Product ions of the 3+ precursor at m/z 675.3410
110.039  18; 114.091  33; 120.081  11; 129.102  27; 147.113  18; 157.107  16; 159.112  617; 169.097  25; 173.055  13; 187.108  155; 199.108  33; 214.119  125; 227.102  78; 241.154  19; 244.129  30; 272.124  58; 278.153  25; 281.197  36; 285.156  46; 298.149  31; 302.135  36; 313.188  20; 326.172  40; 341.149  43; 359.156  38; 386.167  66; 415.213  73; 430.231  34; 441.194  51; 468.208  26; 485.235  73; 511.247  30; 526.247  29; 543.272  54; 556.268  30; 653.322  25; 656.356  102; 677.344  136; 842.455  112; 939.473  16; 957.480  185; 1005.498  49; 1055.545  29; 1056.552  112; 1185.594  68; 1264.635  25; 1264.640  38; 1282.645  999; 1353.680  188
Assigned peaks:
y1	147.11
y2	278.15
y3	415.21
y4	543.27
y5	656.36
y7	842.46
y8	957.48
y9	1056.55
y10	1185.59
y11	1282.65
y12	1353.68
y12^2	677.34
b2	187.11
b3	302.14
b4	359.16
y1-H2O	129.10
y4-NH3	526.25
y11-H2O	1264.64
b2-H2O	169.10
b4-H2O	341.15
b7-H2O	653.32
a2	159.11
int. DG	173.06
int. PE-CO	199.11
int. VN	214.12
int. PE	227.10
int. VDG	272.12
int. NVA	285.16
int. VNV	313.19
int. PEV	326.17
int. DGVN	386.17
Proposed peptide: SVDGVNVAPEVDSVLQHMK
Confidence in the match: very strong
Elemental formula: C86H142N24O30S | Precursor error: -1.6 ppm | Share of listed intensity explained: 86% | Cleavages seen: 14 of 18 | Order taken from the database: S1-V2, V5-V7, S13-V14

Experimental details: The protease used was trypsin.